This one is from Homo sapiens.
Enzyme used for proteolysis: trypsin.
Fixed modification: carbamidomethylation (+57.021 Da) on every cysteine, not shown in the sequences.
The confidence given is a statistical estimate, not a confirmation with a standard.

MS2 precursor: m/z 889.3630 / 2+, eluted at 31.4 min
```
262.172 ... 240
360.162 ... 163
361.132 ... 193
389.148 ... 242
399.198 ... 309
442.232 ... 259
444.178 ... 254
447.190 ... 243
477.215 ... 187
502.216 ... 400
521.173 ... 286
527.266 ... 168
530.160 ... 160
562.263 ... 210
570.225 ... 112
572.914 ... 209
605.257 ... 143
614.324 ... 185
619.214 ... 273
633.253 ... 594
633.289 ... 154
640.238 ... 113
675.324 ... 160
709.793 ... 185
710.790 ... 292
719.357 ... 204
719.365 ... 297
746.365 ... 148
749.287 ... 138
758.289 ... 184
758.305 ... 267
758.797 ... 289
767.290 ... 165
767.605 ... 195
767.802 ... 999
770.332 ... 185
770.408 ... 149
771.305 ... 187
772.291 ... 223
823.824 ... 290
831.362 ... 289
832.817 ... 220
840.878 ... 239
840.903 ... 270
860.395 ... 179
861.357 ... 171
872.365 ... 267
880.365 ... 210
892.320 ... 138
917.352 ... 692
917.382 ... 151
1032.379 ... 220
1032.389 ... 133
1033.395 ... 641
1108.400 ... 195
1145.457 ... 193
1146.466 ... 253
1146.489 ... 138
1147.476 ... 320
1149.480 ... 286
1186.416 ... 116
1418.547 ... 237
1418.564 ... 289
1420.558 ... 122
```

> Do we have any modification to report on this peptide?
Yes, report phosphorylation on Y10.

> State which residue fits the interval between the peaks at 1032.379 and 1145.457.
Taking the difference yields 113.078, in agreement with leucine or isoleucine (L/I), residue mass 113.084.

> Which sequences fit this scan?
#1 IMDSGELDFY[Phospho]QHDK (99%)

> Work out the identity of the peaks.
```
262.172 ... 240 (unknown)
360.162 ... 163 (b3)
361.132 ... 193 (unknown)
389.148 ... 242 (unknown)
399.198 ... 309 (y3)
442.232 ... 259 (unknown)
444.178 ... 254 (unknown)
447.190 ... 243 (b4)
477.215 ... 187 (unknown)
502.216 ... 400 (unknown)
521.173 ... 286 (unknown)
527.266 ... 168 (y4)
530.160 ... 160 (unknown)
562.263 ... 210 (unknown)
570.225 ... 112 (unknown)
572.914 ... 209 (unknown)
605.257 ... 143 (a6)
614.324 ... 185 (unknown)
619.214 ... 273 (int(LDFY[Phospho]))
633.253 ... 594 (b6)
633.289 ... 154 (unknown)
640.238 ... 113 (unknown)
675.324 ... 160 (unknown)
709.793 ... 185 (y11++)
710.790 ... 292 (unknown)
719.357 ... 204 (unknown)
719.365 ... 297 (unknown)
746.365 ... 148 (unknown)
749.287 ... 138 (unknown)
758.289 ... 184 (y12-H2O++)
758.305 ... 267 (unknown)
758.797 ... 289 (b12++)
767.290 ... 165 (y12++)
767.605 ... 195 (unknown)
767.802 ... 999 (unknown)
770.332 ... 185 (unknown)
770.408 ... 149 (unknown)
771.305 ... 187 (unknown)
772.291 ... 223 (unknown)
823.824 ... 290 (y13-H2O++)
831.362 ... 289 (unknown)
832.817 ... 220 (y13++)
840.878 ... 239 (unknown)
840.903 ... 270 (unknown)
860.395 ... 179 (unknown)
861.357 ... 171 (b8)
872.365 ... 267 (unknown)
880.365 ... 210 (parent-H2O++)
892.320 ... 138 (unknown)
917.352 ... 692 (y6)
917.382 ... 151 (unknown)
1032.379 ... 220 (y7)
1032.389 ... 133 (unknown)
1033.395 ... 641 (unknown)
1108.400 ... 195 (unknown)
1145.457 ... 193 (y8)
1146.466 ... 253 (y8 isotope)
1146.489 ... 138 (unknown)
1147.476 ... 320 (y8 2nd isotope)
1149.480 ... 286 (unknown)
1186.416 ... 116 (unknown)
1418.547 ... 237 (unknown)
1418.564 ... 289 (y11)
1420.558 ... 122 (unknown)
```

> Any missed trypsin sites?
Zero.